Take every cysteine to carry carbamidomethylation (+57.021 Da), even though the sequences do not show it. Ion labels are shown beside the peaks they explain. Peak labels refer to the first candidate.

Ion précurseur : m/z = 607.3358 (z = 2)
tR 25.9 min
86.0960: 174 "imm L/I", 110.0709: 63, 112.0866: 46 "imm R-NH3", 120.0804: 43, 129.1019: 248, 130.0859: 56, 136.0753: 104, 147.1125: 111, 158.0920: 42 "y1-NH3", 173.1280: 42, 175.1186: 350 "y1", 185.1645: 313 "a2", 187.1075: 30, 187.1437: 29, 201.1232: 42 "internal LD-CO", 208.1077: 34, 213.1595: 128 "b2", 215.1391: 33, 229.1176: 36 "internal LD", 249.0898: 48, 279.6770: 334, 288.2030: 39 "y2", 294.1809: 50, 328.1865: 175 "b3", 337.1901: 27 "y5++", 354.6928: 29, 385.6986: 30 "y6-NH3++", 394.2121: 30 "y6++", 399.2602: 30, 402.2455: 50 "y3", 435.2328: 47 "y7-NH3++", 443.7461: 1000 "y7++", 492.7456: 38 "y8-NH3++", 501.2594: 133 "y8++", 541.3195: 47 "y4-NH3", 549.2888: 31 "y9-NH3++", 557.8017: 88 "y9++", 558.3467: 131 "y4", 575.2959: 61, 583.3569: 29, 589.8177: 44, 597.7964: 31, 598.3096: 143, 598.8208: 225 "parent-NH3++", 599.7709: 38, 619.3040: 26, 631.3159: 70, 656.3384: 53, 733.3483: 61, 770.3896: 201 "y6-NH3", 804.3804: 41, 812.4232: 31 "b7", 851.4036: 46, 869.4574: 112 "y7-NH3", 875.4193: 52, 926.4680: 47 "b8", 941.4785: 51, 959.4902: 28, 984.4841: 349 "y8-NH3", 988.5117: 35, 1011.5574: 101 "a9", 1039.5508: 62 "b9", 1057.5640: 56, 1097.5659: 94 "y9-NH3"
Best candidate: VLDVNDRNLR 99%
Theoretical neutral mass: 1212.6575 Da | Mass error: -0.4 ppm | Intensity explained: 66% | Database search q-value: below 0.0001 | Protein match: Formate--tetrahydrofolate ligase (fhs, A0A2D3NBK1) | Residues: 165-174 | Taxon: Prevotella intermedia | Observed mass: 1212.657 Da

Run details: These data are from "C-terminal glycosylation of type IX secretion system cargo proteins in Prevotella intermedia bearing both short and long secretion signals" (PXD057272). Sampled organism(s): Prevotella intermedia ATCC 25611 = DSM 20706. Recorded for this sample: strain: ATCC 25611; medium: brain-heart infusion and tryptic soy broth with hemin, vitamin K and cysteine; time: 24 h growth. For digestion, trypsin was used. The measurements were made on Orbitrap Fusion Lumos.